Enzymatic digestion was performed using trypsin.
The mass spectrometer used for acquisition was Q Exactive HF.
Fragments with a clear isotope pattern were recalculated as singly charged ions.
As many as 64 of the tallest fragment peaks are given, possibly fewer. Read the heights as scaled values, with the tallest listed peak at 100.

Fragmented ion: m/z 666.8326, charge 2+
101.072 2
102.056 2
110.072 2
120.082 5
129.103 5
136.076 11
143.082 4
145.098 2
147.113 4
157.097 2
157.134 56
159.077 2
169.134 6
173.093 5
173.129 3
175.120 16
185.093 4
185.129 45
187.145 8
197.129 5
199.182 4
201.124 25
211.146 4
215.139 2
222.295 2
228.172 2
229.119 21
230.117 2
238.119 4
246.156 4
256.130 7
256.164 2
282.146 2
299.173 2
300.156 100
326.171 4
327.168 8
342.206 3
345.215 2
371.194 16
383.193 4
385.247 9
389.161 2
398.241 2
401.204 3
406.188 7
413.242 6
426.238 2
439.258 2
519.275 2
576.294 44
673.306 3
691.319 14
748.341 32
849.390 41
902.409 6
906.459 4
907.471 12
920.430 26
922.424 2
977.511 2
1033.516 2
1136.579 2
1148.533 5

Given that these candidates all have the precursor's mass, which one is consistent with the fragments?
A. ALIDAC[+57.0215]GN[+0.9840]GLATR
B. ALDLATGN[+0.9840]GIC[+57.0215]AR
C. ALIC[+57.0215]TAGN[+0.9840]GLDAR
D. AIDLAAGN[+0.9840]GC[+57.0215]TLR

B, ALDLATGN[+0.9840]GIC[+57.0215]AR. Counting the matched b and y ions gives 6 for A, 14 for B, 4 for C and 8 for D.

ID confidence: 99%
Fragment assignments: 145.098 (int AT-28); 157.134 (a2); 159.077 (int TG); 173.093 (int AT); 175.120 (y1); 185.129 (b2); 201.124 (int LD-28); 229.119 (int LD); 246.156 (y2); 282.146 (b3-18); 300.156 (b3); 342.206 (int LDL); 385.247 (a4); 389.161 (y3-17); 401.204 (int DLAT); 406.188 (y3); 413.242 (b4); 519.275 (y4); 576.294 (y5); 691.319 (y6); 748.341 (y7); 849.390 (y8); 902.409 (y9-18); 920.430 (y9); 1033.516 (y10); 1148.533 (y11)